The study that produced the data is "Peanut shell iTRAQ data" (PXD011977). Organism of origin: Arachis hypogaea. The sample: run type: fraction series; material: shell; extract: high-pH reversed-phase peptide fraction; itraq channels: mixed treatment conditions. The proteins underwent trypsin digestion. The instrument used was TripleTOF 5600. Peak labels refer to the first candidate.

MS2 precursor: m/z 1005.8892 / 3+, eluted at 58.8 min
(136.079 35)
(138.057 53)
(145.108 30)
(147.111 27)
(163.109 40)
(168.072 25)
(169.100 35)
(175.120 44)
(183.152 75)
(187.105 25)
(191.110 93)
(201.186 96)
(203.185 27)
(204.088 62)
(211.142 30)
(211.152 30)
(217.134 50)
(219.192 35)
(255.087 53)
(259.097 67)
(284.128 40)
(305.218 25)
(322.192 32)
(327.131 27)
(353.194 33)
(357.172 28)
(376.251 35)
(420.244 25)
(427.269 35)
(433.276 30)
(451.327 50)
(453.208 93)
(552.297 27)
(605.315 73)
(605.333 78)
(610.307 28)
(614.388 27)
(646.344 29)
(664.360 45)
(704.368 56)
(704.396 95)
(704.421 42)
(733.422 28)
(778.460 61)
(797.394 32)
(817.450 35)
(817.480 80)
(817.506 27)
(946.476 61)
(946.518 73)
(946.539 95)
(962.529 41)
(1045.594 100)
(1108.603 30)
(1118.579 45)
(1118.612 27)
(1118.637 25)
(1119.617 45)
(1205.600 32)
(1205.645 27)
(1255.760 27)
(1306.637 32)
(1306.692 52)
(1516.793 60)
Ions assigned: 175.12 y1, 322.19 y2, 778.46 y6, 1118.58 y9, 1205.60 y10, 1306.69 y11, 1516.79 y13, 376.25 b1, 433.28 b2, 605.32 b4, 704.40 b5, 817.48 b6, 946.52 b7, 1045.59 b8
ID: (itraq8)-AGGDVIEVPLPFPLTSPNEIITEFR
Estimated confidence: secure
Elemental formula: C132[13C]7H219N32[15N]O41
Explained intensity: 28%
Bond coverage: 14 of 24
Taxon: Arachis hypogaea